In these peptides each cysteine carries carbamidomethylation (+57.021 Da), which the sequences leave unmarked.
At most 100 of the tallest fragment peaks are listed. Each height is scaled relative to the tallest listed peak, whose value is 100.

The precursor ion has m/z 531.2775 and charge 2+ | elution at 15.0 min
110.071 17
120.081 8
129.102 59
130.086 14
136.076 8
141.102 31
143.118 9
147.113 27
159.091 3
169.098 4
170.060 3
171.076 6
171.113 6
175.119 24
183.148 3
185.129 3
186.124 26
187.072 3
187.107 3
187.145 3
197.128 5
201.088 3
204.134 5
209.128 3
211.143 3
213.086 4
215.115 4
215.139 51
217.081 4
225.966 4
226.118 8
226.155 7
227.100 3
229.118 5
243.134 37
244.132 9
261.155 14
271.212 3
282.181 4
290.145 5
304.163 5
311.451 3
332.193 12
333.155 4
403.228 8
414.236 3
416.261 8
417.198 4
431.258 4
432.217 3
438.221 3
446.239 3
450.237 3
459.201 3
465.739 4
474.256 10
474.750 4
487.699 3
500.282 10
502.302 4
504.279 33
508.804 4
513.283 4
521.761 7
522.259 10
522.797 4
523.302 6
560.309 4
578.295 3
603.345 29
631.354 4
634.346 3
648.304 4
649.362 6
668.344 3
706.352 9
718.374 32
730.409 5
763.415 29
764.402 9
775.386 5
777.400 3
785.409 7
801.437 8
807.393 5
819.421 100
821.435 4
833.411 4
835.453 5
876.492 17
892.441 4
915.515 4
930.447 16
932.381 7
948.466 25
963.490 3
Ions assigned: 175.119 y1 +R, 304.163 y2 +E, 403.228 y3 +V, 504.279 y4 +T, 603.345 y5 +V, 718.374 y6 +D, 819.421 y7 +T, 948.466 y8 +E, 243.134 b2 +LE, 244.132 y4-NH3++, 930.447 y8-H2O, 215.139 a2, 417.198 int. TDVT
Likeliest peptide: LETDVTVER
Certainty: 0.99
Not ruled out: none found
Modified residues: none | Matched intensity: 39% | Cleavages seen: 8 of 8 | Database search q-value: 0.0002

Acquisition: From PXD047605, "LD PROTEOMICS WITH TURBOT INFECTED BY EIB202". Taxonomy: Scophthalmus maximus. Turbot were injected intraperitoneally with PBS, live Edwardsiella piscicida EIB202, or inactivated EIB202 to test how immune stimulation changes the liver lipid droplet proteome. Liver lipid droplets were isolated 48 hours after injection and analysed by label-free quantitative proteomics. Conditions of this sample: material: liver lipid droplets; time: 48 hours post-injection; treatment: PBS injection (control). Proteolytic enzyme: trypsin. Acquisition: HCD on Q Exactive HF.